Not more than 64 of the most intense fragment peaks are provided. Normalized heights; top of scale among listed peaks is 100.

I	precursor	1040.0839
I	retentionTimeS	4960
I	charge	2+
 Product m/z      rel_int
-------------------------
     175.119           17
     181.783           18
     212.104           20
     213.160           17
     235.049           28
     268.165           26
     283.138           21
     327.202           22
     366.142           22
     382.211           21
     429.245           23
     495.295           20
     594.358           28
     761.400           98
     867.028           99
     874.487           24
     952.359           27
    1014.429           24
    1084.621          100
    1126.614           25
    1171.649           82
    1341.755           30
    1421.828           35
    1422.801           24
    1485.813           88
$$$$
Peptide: VINPAVGSGLSPLLPLAM(ox)SAR (near certain, 99%)
Modified residues: oxidation on M18 | Elemental formula: C92H159N25O27S | Monoisotopic mass: 2078.1558 Da | Precursor error: -1.2 ppm | Taxon: Homo sapiens | Neutral mass: 2078.153 Da | Order taken from the database: V1-I2, P4-A5, G7-S8, G9-L10, P12-L13, P15-A20
Ions assigned:
* 175.12 = y(1)
* 212.10 = internal NP
* 213.16 = b(2)
* 268.17 = internal PAV
* 283.14 = internal NPA
* 327.20 = b(3)
* 382.21 = internal NPAV
* 495.30 = b(5)
* 594.36 = b(6)
* 761.40 = y(7)
* 874.49 = y(8)
* 1084.62 = y(10)
* 1171.65 = y(11)
* 1341.76 = y(13)
* 1485.81 = y(15)

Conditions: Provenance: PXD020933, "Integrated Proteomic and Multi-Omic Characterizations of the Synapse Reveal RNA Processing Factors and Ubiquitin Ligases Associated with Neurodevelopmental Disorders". Species listed for the study: Homo sapiens and Mus musculus. Sample details: strain: hiPSC-derived induced neurons; material: induced neurons; time: 3 weeks; extract: postsynaptic density fraction. The peptides come from proteins digested with trypsin. Spectra were acquired by HCD fragmentation; the instrument was Q Exactive.